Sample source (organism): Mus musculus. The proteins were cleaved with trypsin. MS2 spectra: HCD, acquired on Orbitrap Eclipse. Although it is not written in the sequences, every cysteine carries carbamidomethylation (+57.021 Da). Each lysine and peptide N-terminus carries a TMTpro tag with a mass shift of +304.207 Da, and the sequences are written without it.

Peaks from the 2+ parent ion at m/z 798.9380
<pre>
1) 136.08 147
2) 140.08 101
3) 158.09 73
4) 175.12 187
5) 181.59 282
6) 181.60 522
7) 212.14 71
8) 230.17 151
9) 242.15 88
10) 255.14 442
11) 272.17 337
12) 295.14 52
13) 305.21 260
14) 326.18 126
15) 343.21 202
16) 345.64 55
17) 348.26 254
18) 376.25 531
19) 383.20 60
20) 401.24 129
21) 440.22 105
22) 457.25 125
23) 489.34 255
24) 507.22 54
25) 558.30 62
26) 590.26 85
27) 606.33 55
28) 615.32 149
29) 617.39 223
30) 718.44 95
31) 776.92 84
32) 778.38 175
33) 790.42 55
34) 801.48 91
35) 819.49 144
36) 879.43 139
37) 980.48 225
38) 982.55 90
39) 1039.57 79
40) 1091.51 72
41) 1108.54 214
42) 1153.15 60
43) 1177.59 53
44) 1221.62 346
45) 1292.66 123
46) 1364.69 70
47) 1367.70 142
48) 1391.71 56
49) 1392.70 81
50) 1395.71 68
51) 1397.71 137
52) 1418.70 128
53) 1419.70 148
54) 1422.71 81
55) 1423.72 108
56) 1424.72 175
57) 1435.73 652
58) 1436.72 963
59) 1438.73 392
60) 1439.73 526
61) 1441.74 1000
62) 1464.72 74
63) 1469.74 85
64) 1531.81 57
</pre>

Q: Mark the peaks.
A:
175.12 → y1+ +R
272.17 → y2+ +P
343.21 → y3+ +A
457.25 → y4+ +N
558.30 → y5+ +T
615.32 → y6+ +G
778.38 → y7+ +Y
879.43 → y8+ +T
980.48 → y9+ +T
1108.54 → y10+ +Q
1221.62 → y11+ +L
376.25 → b1+ +A
489.34 → b2+ +L
617.39 → b3+ +Q
718.44 → b4+ +T
819.49 → b5+ +T
982.55 → b6+ +Y
1039.57 → b7+ +G
158.09 → y1-NH3+
255.14 → y2-NH3+
326.18 → y3-NH3+
1091.51 → y10-NH3+
801.48 → b5-H2O+
348.26 → a1+
790.42 → precursor-NH3++
242.15 → LQ internal
136.08 → Imm-Y
305.21 → tag ion

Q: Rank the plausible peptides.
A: ALQTTYGTNAPR (prob. 99%)

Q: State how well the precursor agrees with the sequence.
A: Error +1.4 ppm vs. calculated m/z 798.9369.